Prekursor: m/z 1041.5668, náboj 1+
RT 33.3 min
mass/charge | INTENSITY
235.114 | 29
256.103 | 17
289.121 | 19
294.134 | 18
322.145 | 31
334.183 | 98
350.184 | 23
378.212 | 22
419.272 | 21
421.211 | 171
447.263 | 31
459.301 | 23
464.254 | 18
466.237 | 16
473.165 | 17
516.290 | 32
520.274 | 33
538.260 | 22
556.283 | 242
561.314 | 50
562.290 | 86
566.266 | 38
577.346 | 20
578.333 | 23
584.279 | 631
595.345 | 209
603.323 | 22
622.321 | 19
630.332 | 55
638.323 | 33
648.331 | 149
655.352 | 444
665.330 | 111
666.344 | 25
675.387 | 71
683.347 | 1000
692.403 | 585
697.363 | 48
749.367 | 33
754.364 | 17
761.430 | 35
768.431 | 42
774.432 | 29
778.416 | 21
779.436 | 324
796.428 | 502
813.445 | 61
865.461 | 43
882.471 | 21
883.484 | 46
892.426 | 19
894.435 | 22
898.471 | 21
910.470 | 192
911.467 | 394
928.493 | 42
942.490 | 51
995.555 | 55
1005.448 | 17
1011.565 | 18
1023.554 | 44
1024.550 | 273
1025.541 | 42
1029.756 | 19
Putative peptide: VYSPHVLNL, probability 0.99
Modifications: none; Elemental formula: C49H76N12O13; Error: -5.7 ppm; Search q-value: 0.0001; Measured neutral mass: 1040.560 Da
Assigned peaks: 595.345 (y(5)); 692.403 (y(6)); 779.436 (y(7)); 942.490 (y(8)); 584.279 (b(5)); 683.347 (b(6)); 796.428 (b(7)); 910.470 (b(8)); 578.333 (y(5)-NH3); 675.387 (y(6)-NH3); 761.430 (y(7)-H2O); 566.266 (b(5)-H2O); 665.330 (b(6)-H2O); 778.416 (b(7)-H2O); 556.283 (a(5)); 655.352 (a(6)); 768.431 (a(7)); 882.471 (a(8)); 1023.554 (precursor-H2O); 1024.550 (precursor-NH3); 235.114 (PH internal); 322.145 (SPH internal); 334.183 (PHV internal); 421.211 (SPHV internal); 447.263 (PHVL internal); 464.254 (HVLN internal); 561.314 (PHVLN internal); 666.344 (b(6)-H2O+i); 1025.541 (precursor-NH3+i)

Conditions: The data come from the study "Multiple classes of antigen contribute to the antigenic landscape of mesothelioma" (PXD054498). Species sampled: Homo sapiens. Sample details: material: pleural effusion cells; clinical group: epithelioid malignant pleural mesothelioma; extract: HLA class I peptides (W6/32 immunoprecipitation). Protease: none. Instrument used: Bruker Daltonics timsTOF series.